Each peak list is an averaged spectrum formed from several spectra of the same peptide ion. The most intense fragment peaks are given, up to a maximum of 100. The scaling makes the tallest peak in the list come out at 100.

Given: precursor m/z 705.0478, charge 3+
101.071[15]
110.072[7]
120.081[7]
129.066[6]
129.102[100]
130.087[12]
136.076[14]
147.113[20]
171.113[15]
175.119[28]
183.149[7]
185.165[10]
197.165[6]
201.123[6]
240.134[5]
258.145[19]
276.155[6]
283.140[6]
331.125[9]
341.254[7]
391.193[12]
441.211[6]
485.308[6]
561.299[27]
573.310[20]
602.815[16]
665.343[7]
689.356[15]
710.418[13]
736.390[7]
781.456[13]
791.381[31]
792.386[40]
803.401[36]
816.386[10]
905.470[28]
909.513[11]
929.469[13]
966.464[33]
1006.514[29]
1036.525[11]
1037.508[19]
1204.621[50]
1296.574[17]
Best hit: KVLSGPQAQPAGDKAEFIEK (confidence 0.99)
Backbone bonds with an ion: 10 of 19; Protein match: 6-phosphogluconate dehydrogenase, decarboxylating (gnd, P00350); Position in protein: 301-320; Order taken from the database: K1-L3, S4-G5, P6-Q7, P10-A11, G12-K14, E16-I18
Ion assignments: 101.071 (immonium Q); 120.081 (immonium F); 129.102 (y1-H2O); 130.087 (y1-NH3); 147.113 (y1); 258.145 (y2-H2O); 276.155 (y2); 283.140 (GPQ internal); 341.254 (b3); 485.308 (b5); 602.815 (y11++); 665.343 (y5); 710.418 (b7); 736.390 (y6); 781.456 (b8); 909.513 (b9); 1036.525 (y9); 1204.621 (y11)

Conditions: Sampled organism(s): Escherichia coli. These are HCD spectra.